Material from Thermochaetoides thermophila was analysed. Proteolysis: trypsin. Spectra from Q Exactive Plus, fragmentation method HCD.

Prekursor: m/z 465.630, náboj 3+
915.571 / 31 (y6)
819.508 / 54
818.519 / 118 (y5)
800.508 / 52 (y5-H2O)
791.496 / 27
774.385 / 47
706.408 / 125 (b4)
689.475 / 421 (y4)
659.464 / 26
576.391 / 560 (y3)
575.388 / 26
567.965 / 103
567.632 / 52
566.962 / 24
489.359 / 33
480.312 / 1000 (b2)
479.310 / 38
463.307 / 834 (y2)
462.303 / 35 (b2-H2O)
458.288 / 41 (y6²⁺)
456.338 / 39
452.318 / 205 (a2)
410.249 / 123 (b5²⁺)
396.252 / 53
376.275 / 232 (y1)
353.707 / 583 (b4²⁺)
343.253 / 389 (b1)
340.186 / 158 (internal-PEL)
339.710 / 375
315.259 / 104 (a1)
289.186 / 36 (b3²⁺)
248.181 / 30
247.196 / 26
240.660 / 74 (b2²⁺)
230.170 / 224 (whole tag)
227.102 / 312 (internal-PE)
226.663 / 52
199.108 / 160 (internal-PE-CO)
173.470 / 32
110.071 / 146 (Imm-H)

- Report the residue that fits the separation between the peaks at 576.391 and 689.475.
  Measured gap 113.084 versus residue mass 113.084: a match to leucine or isoleucine (L/I).

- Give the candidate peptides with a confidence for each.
  (+229.16)-LHPELLSK(+229.16)
Match probability: 99%
Competing matches: -

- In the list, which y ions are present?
  y1, y2, y3, y4, y5 and y6.